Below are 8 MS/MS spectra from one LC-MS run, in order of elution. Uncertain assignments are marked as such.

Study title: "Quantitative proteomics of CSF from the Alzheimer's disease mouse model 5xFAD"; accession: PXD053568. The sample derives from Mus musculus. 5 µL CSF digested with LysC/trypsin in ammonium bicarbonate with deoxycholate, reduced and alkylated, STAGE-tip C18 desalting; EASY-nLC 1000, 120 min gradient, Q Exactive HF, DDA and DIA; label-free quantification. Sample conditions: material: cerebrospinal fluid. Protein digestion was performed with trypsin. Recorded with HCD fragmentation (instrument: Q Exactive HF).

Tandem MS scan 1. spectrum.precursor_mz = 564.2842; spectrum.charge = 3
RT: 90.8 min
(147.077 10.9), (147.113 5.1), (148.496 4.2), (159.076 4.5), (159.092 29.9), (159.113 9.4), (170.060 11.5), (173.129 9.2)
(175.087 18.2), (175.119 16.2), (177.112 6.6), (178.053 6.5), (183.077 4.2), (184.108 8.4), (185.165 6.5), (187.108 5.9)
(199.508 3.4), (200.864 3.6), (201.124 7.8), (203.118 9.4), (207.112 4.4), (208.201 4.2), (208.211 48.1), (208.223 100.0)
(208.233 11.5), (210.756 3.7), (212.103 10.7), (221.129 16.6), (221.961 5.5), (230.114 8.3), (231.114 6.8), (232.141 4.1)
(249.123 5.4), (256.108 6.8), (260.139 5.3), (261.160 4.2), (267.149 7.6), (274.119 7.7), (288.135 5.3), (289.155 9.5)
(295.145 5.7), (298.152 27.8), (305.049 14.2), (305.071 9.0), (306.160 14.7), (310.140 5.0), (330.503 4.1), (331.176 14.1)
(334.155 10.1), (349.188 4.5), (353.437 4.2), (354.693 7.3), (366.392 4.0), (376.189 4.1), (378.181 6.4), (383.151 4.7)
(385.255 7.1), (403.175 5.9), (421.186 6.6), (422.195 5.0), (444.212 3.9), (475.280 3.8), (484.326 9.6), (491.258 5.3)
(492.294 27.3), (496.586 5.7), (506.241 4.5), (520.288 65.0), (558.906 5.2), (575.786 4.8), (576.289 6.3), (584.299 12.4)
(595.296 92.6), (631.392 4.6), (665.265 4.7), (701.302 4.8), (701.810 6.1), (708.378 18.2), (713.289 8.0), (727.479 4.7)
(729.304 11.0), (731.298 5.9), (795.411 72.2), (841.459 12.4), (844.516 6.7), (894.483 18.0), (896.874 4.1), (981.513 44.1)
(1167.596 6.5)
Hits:
* AGTFFWSVSIPH[Carbamidomethyl]ER - 60%
* AGTFFWSVSIPHE[Carbamidomethyl]R - 15%
Measured neutral mass: 1689.831 Da
Ions assigned (first sequence):
| m/z | ion |
|---|---|
| 159.092 | immonium W |
| 175.119 | y1+ |
| 212.103 | b3-H2O+ |
| 230.114 | b3+ |
| 298.152 | y4++ |
| 354.693 | y5++ |
| 403.175 | internal-FWS-H2O |
| 421.186 | internal-FWS |
| 491.258 | y8++ |
| 506.241 | b5-H2O+ |
| 575.786 | y9-NH3++ |
| 576.289 | y9-NH3++ M+1 |
| 584.299 | y9++ |
| 595.296 | y4+ |
| 708.378 | y5+ |
| 795.411 | y6+ |
| 894.483 | y7+ |
| 981.513 | y8+ |
| 1167.596 | y9+ |

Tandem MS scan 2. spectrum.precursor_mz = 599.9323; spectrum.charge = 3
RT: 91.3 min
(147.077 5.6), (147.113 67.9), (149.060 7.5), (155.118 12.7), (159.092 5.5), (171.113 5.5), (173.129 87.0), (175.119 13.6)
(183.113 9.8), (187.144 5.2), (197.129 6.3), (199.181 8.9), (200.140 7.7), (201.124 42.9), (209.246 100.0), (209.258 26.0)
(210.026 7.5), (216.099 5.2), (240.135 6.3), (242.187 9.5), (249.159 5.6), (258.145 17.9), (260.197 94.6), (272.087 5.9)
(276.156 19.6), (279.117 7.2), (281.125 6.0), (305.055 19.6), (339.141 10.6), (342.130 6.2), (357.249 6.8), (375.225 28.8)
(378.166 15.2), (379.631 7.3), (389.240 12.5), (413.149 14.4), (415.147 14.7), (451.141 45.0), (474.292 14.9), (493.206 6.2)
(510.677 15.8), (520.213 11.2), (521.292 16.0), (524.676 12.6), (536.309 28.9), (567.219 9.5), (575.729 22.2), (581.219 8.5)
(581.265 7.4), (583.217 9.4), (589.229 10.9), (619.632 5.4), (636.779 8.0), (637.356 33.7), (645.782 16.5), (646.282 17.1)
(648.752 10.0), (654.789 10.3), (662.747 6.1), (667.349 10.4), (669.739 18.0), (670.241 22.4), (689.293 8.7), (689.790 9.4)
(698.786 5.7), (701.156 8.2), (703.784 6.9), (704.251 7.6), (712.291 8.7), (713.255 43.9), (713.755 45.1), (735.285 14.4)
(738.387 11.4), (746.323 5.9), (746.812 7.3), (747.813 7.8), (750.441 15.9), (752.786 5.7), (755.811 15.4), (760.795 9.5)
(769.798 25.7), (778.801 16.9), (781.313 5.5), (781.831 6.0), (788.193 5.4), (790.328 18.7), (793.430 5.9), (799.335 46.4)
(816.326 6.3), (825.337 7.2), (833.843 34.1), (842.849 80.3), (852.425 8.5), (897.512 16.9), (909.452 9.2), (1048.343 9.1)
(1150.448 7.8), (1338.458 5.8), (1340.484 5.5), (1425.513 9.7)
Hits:
* LSSSDEEDFLYVDIK plus a calcium ion in place of two protons (+37.947 Da), site not determined - 90%
Measured neutral mass: 1796.775 Da
Ions assigned:
| m/z | ion |
|---|---|
| 147.113 | y1+ |
| 173.129 | a2+ |
| 183.113 | b2-H2O+ |
| 201.124 | b2+ |
| 242.187 | y2-H2O+ |
| 260.197 | y2+ |
| 375.225 | y3+ |
| 378.166 | internal-YVD |
| 474.292 | y4+ |
| 637.356 | y5+ |
| 645.782 | y10-H2O++ |
| 646.282 | y10-H2O++ M+1 |
| 654.789 | y10++ |
| 703.784 | y11-NH3++ |
| 746.812 | y12-H2O++ |
| 750.441 | y6+ |
| 755.811 | y12++ |
| 790.328 | y13-H2O++ |
| 799.335 | y13++ |
| 833.843 | y14-H2O++ |
| 842.849 | y14++ |
| 897.512 | y7+ |
| 1048.343 | b9+ |

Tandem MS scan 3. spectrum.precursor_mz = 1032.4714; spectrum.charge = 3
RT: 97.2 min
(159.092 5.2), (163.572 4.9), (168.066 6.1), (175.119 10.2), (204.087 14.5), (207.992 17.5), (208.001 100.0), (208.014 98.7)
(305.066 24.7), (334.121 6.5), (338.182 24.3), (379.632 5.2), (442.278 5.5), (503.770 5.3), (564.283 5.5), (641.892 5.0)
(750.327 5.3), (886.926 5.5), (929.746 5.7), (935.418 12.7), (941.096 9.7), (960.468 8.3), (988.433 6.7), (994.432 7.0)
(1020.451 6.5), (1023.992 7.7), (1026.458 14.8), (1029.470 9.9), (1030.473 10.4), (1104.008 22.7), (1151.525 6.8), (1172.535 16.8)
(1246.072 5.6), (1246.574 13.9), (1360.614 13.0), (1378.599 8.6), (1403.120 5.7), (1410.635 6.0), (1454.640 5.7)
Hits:
* LC[Carbamidomethyl]TNNFHC[Carbamidomethyl]QFFTYATSAFYRPEYR at M+2 - 90%
PTMs: carbamidomethylation on C2 and carbamidomethylation on C8
Calculated mass: 3092.3698 Da
Intensity explained: 23%
Cleavages seen: 8 of 23
Measured neutral mass: 3094.392 Da (M+2 peak)
Residues whose order the peaks leave open: L1-C2, T3-N5, Q9-R20, P21-E22
Ions assigned:
| m/z | ion |
|---|---|
| 175.119 | y1+ |
| 338.182 | y2+ |
| 564.283 | y4+ |
| 750.327 | b6+ |
| 1023.992 | y16++ |
| 1104.008 | y17++ |
| 1172.535 | y18++ |
| 1246.072 | y19++ |
| 1246.574 | y19++ M+1 |
| 1378.599 | b22++ |
| 1410.635 | y22++ |

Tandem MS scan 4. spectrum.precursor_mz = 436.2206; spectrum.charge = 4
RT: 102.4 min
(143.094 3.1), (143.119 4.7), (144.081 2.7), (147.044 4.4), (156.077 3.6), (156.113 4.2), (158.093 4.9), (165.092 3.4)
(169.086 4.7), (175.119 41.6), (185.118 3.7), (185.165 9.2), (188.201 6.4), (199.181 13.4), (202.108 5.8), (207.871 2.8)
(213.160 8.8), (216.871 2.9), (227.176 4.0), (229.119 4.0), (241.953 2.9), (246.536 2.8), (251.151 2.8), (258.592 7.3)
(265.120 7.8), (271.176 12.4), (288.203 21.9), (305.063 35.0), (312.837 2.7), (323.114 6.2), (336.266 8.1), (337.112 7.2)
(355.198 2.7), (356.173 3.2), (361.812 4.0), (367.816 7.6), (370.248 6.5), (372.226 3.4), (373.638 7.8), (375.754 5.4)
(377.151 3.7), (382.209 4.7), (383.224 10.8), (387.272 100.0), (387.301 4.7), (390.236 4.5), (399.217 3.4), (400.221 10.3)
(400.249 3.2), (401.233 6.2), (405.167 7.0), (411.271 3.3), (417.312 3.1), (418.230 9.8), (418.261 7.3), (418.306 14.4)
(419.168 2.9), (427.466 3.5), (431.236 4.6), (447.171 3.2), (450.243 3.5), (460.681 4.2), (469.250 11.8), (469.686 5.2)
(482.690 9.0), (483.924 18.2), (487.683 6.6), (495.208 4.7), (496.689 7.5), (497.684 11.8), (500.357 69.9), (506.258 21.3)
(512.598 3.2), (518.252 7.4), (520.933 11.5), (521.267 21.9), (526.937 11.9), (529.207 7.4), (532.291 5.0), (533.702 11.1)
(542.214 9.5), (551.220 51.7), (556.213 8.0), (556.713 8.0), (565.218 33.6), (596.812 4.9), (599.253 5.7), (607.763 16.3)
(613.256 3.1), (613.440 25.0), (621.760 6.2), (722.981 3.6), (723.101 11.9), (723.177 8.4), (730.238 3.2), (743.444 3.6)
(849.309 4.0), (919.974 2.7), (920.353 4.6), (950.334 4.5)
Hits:
* YEGGVETFAHLIVLR and a calcium ion in place of two protons (+37.947 Da), position not fixed by the fragments - 90%
Measured neutral mass: 1740.853 Da
Ions assigned:
| m/z | ion |
|---|---|
| 158.093 | y1-NH3+ |
| 175.119 | y1+ |
| 271.176 | y2-NH3+ |
| 288.203 | y2+ |
| 356.173 | internal-FAH |
| 370.248 | y3-NH3+ |
| 375.754 | y6++ |
| 387.272 | y3+ |
| 411.271 | y7++ |
| 500.357 | y4+ |
| 526.937 | y14+++ |
| 556.213 | b10-H2O++ |
| 556.713 | b10-H2O++ M+1 |
| 565.218 | b10++ |
| 613.440 | y5+ |
| 621.760 | b11++ |

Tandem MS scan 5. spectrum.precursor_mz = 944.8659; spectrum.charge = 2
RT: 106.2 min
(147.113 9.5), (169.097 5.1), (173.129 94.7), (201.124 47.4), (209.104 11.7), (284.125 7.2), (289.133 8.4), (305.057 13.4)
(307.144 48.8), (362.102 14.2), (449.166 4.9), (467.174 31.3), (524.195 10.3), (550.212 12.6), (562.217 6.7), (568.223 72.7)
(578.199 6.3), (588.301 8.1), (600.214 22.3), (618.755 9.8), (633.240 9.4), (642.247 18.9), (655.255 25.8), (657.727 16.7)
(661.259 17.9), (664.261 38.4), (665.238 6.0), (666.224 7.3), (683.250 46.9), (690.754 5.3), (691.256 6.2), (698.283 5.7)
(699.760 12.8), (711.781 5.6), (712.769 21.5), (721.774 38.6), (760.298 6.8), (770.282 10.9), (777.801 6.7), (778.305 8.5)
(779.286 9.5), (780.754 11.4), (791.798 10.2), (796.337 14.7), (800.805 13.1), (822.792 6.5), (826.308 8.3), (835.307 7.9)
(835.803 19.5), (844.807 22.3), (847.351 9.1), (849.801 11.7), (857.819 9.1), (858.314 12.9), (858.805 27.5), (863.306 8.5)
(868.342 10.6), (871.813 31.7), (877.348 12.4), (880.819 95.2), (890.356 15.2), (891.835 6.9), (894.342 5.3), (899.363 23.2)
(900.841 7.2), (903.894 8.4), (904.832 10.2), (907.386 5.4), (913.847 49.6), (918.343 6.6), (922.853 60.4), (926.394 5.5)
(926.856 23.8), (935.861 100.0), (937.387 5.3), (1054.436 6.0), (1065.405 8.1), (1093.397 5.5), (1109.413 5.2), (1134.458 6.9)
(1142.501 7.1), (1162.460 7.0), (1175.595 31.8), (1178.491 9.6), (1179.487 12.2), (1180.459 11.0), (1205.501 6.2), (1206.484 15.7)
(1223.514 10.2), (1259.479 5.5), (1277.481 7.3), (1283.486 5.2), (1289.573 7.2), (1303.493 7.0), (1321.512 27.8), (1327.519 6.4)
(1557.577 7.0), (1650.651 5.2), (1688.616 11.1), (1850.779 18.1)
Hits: no peptide assigned
Measured neutral mass: 1887.717 Da

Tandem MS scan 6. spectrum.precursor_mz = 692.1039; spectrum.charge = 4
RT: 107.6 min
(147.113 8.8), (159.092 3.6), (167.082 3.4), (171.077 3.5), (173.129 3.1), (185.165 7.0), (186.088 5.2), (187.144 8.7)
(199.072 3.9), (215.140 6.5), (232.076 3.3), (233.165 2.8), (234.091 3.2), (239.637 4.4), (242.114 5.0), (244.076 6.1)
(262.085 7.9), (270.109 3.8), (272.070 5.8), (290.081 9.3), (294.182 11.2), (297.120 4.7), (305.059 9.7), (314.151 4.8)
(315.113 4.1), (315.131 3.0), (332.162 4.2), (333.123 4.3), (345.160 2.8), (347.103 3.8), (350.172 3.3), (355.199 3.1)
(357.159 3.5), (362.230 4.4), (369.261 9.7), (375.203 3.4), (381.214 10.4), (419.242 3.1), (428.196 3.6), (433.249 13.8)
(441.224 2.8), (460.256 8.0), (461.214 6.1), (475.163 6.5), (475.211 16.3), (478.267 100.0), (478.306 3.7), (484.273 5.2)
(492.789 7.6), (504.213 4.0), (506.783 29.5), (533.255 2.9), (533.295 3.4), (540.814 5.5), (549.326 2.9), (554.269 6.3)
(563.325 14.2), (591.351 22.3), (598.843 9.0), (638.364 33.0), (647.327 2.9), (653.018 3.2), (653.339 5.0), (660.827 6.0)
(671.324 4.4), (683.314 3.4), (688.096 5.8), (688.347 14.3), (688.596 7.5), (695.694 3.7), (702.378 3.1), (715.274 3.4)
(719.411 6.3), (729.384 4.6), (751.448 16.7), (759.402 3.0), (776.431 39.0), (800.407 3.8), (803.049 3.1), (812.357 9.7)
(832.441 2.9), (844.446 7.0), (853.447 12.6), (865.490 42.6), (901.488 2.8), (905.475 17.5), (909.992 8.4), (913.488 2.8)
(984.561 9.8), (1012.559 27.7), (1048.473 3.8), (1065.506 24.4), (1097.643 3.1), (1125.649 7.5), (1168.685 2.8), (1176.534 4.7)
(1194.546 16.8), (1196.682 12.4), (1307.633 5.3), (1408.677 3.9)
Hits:
* LVRPGDINFLAC[Carbamidomethyl]TLEC[Carbamidomethyl]EGQLPSFK at M+1 - 99%
PTMs: carbamidomethylation on C12 and carbamidomethylation on C16
Calculated mass: 2763.3724 Da
Intensity explained: 74%
Cleavages seen: 19 of 23
Measured neutral mass: 2764.386 Da (M+1 peak)
Residues whose order the peaks leave open: L1-R3, P4-D6
Ions assigned:
| m/z | ion |
|---|---|
| 147.113 | y1+ |
| 185.165 | a2+ |
| 186.088 | internal-GQ |
| 187.144 | internal-TL-CO |
| 215.140 | internal-TL |
| 232.076 | internal-AC[Carbamidomethyl] |
| 234.091 | internal-C[Carbamidomethyl]T-CO |
| 239.637 | y4++ |
| 244.076 | internal-C[Carbamidomethyl]T-H2O |
| 262.085 | internal-C[Carbamidomethyl]T |
| 270.109 | internal-PGD |
| 272.070 | internal-EC[Carbamidomethyl]-H2O |
| 290.081 | internal-EC[Carbamidomethyl] |
| 294.182 | y2+ |
| 297.120 | internal-EGQ-H2O |
| 314.151 | internal-PSF-H2O |
| 315.113 | internal-AC[Carbamidomethyl]T-H2O |
| 315.131 | internal-EGQ |
| 332.162 | internal-PSF |
| 333.123 | internal-AC[Carbamidomethyl]T |
| 345.160 | internal-LAC[Carbamidomethyl] |
| 347.103 | internal-C[Carbamidomethyl]EG |
| 369.261 | b3+ |
| 375.203 | internal-INF |
| 381.214 | y3+ |
| 433.249 | b8++ |
| 460.256 | y4-H2O+ |
| 475.163 | internal-C[Carbamidomethyl]EGQ |
| 478.267 | y4+ |
| 504.213 | internal-C[Carbamidomethyl]TLE |
| 506.783 | b9++ |
| 533.255 | y9++ |
| 563.325 | b10++ |
| 591.351 | y5+ |
| 598.843 | b11++ |
| 638.364 | b6+ |
| 702.378 | y6-NH3+ |
| 719.411 | y6+ |
| 729.384 | b13++ |
| 751.448 | b7+ |
| 759.402 | y7-NH3+ |
| 776.431 | y7+ |
| 865.490 | b8+ |
| 905.475 | y8+ |
| 984.561 | a9+ |
| 1012.559 | b9+ |
| 1048.473 | y9-NH3+ |
| 1065.506 | y9+ |
| 1097.643 | a10+ |
| 1125.649 | b10+ |
| 1168.685 | a11+ |
| 1176.534 | y10-H2O+ |
| 1194.546 | y10+ |
| 1196.682 | b11+ |
| 1307.633 | y11+ |
| 1408.677 | y12+ |

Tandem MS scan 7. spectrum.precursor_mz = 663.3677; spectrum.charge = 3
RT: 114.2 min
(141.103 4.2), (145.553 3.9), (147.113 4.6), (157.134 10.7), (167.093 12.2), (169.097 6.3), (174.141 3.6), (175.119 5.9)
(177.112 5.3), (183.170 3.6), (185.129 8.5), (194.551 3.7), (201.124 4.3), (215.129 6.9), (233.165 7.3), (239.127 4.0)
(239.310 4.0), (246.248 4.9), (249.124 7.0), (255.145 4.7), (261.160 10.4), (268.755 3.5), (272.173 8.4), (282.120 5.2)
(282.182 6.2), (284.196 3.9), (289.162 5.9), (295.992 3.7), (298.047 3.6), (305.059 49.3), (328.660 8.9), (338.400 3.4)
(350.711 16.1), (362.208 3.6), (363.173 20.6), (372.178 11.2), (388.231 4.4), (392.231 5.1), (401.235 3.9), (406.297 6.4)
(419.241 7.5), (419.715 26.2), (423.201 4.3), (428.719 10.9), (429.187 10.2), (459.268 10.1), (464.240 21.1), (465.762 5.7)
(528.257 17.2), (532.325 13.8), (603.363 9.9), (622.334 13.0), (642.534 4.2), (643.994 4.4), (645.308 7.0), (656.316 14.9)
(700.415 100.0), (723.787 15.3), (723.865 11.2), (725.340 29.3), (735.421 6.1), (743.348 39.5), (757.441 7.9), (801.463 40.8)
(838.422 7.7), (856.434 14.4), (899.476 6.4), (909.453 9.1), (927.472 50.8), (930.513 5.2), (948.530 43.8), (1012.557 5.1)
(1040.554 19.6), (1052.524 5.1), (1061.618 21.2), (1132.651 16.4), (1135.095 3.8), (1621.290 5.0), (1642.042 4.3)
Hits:
* H[Carbamidomethyl]SFVQSLALFTPALFPR - 55%
* [Carbamidomethyl]-HSFVQSLALFTPALFPR - 20%
Measured neutral mass: 1987.081 Da
Ions assigned (first sequence):
| m/z | ion |
|---|---|
| 141.103 | internal-PA-CO |
| 157.134 | internal-LA-CO |
| 167.093 | a1+ |
| 169.097 | internal-PA |
| 175.119 | y1+ |
| 185.129 | internal-LA |
| 201.124 | internal-SL |
| 233.165 | internal-LF-CO |
| 249.124 | internal-FT |
| 255.145 | y2-NH3+ |
| 261.160 | internal-LF |
| 272.173 | y2+ |
| 282.120 | b2+ |
| 282.182 | internal-PAL |
| 328.660 | b5++ |
| 350.711 | y6++ |
| 362.208 | internal-LFT |
| 363.173 | b6-H2O++ |
| 372.178 | b6++ |
| 392.231 | y7-H2O++ |
| 401.235 | y7++ |
| 419.241 | y3+ |
| 419.715 | b7-H2O++ |
| 428.719 | b7++ |
| 429.187 | b3+ |
| 464.240 | b8++ |
| 465.762 | y8-H2O++ |
| 528.257 | b4+ |
| 532.325 | y4+ |
| 603.363 | y5+ |
| 656.316 | b5+ |
| 700.415 | y6+ |
| 725.340 | b6-H2O+ |
| 743.348 | b6+ |
| 801.463 | y7+ |
| 838.422 | b7-H2O+ |
| 856.434 | b7+ |
| 899.476 | a8+ |
| 909.453 | b8-H2O+ |
| 927.472 | b8+ |
| 930.513 | y8-H2O+ |
| 948.530 | y8+ |
| 1012.557 | a9+ |
| 1040.554 | b9+ |
| 1061.618 | y9+ |
| 1132.651 | y10+ |

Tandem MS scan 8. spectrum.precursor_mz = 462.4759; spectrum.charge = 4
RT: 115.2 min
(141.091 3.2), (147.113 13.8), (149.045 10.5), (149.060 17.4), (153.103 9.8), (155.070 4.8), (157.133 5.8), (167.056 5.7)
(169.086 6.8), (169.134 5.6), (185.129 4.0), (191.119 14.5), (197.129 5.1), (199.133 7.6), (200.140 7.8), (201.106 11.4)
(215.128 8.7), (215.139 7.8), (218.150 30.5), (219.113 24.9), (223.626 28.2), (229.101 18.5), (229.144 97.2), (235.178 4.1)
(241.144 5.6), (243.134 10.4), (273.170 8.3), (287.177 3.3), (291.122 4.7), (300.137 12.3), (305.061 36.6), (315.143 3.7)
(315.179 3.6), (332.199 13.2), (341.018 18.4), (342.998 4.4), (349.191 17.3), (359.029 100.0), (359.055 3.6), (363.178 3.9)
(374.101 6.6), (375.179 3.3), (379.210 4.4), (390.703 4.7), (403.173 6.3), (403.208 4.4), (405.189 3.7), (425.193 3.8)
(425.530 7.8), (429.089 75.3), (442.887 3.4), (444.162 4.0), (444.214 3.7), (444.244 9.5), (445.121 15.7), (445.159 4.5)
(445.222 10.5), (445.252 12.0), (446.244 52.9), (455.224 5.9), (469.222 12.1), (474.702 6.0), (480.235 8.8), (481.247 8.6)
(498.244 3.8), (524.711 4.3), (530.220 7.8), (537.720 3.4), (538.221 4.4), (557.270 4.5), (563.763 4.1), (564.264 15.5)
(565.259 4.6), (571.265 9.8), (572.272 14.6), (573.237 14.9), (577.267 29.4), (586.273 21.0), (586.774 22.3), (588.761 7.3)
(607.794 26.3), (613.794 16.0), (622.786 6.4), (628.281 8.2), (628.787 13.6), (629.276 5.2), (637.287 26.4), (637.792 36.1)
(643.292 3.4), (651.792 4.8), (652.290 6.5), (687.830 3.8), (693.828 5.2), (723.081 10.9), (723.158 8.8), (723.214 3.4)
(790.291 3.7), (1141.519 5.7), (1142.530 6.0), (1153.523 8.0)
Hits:
* FALEIPVEFSMVPMAK + a calcium ion in place of two protons (+37.947 Da) (site open) - 90%
Measured neutral mass: 1845.874 Da
Ions assigned:
| m/z | ion |
|---|---|
| 147.113 | y1+ |
| 191.119 | a2+ |
| 200.140 | y2-H2O+ |
| 218.150 | y2+ |
| 219.113 | b2+ |
| 223.626 | y4++ |
| 300.137 | internal-PMA |
| 332.199 | b3+ |
| 349.191 | y3+ |
| 446.244 | y4+ |
| 530.220 | y9-H2O++ |
| 588.761 | y10++ |
| 628.281 | y11-H2O++ |
| 637.287 | y11++ |
| 637.792 | y11++ M+1 |
| 693.828 | y12++ |
| 1153.523 | b10-H2O+ |